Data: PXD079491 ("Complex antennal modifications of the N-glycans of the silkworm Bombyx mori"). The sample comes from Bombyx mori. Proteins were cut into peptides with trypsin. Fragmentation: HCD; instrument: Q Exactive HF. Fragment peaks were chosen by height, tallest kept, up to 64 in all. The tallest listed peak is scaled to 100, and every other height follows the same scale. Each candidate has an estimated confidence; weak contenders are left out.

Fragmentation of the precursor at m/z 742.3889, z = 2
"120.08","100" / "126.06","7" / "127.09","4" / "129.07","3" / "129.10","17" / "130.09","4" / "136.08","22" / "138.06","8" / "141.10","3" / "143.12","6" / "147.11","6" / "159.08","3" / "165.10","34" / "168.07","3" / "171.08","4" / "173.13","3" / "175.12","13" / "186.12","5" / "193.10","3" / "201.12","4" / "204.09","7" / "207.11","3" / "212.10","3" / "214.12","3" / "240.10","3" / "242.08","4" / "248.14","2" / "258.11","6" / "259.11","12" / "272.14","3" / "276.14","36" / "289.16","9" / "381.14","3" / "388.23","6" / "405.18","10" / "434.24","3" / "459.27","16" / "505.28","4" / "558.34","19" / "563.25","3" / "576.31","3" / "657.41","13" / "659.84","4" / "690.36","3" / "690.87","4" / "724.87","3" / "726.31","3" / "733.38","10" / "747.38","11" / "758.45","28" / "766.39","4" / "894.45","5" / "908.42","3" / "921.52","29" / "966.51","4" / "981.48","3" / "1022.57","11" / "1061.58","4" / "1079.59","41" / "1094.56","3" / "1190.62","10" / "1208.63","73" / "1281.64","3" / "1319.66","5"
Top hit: FQEGTYTVVAVNR
Confidence: almost certain
Chemical formula: C66H102N18O21
Explained intensity: 75%
Backbone bonds with an ion: 11 of 12
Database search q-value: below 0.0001
Protein's organism: Bombyx mori
Observed mass: 1482.763 Da
Peak labels: Imm-F at 120.08; Imm-Y at 136.08; internal GT at 159.08; internal TV-CO at 173.13; y1 at 175.12; internal VN-CO at 186.12; internal TV at 201.12; internal VN at 214.12; internal QE-H2O at 240.10; a2 at 248.14; internal QE at 258.11; b2-NH3 at 259.11; y2-NH3 at 272.14; b2 at 276.14; y2 at 289.16; y3 at 388.23; b3 at 405.18; y4 at 459.27; y5 at 558.34; b5 at 563.25; y6 at 657.41; y12-H2O^2+ at 659.84; b6 at 726.31; precursor-H2O^2+ at 733.38; y7 at 758.45; b8-H2O at 908.42; y8 at 921.52; y9 at 1022.57; y10-H2O at 1061.58; y10 at 1079.59; y11-H2O at 1190.62; y11 at 1208.63; y12-NH3 at 1319.66